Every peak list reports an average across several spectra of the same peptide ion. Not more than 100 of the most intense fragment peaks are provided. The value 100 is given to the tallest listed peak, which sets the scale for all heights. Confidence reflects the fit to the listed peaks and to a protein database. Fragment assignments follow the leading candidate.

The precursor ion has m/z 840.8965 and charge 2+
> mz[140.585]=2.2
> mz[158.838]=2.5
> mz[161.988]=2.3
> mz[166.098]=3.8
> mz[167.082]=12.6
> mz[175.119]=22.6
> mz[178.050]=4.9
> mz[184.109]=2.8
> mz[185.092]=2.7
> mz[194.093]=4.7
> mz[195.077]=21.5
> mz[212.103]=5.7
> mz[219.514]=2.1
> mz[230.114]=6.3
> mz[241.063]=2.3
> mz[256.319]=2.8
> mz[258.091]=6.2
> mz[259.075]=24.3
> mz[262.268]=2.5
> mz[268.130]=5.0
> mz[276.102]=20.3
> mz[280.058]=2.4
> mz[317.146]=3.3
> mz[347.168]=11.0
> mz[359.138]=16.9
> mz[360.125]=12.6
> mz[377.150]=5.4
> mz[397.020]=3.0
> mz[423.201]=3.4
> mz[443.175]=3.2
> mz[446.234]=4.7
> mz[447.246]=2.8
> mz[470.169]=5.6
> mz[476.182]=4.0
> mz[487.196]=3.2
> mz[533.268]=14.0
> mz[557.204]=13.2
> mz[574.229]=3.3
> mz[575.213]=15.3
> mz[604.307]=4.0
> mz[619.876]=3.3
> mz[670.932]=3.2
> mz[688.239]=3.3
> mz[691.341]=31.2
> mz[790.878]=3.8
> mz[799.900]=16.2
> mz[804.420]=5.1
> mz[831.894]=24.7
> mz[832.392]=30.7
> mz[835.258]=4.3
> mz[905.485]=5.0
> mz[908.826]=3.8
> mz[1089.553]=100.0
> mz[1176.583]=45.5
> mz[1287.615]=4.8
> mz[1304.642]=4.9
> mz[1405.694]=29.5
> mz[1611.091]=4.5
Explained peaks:
m/z 175.119: y1
m/z 347.168: y3
m/z 446.234: y4
m/z 533.268: y5
m/z 604.307: y6
m/z 691.341: y7
m/z 804.420: y8
m/z 1089.553: y11
m/z 1176.583: y12
m/z 1304.642: y13
m/z 1405.694: y14
m/z 276.102: b2
m/z 377.150: b3
m/z 1287.615: y13-NH3
m/z 212.103: b2-CH4SO
m/z 258.091: b2-H2O
m/z 259.075: b2-NH3
m/z 359.138: b3-H2O
m/z 360.125: b3-NH3
m/z 487.196: b4-H2O
m/z 574.229: b5-H2O
m/z 575.213: b5-NH3
m/z 831.894: parent-H2O²⁺
m/z 832.392: parent-NH3²⁺
m/z 167.082: int. SP-H2O
m/z 185.092: int. SP
m/z 230.114: int. TQ
m/z 317.146: int. TQS
Putative peptide: QM(+15.99)TQSPSTLSASVGDR
Posterior probability: 99%
Modified residues: oxidation on M2 | Molecular formula: C66H113N21O28S | Calculated mass: 1679.7785 Da | Share of listed intensity explained: 77% | Bonds covered: 11 of 15 | Residues whose order the peaks leave open: Q1-M2, P6-T8, G14-D15

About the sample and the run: Ion dissociation was performed by HCD.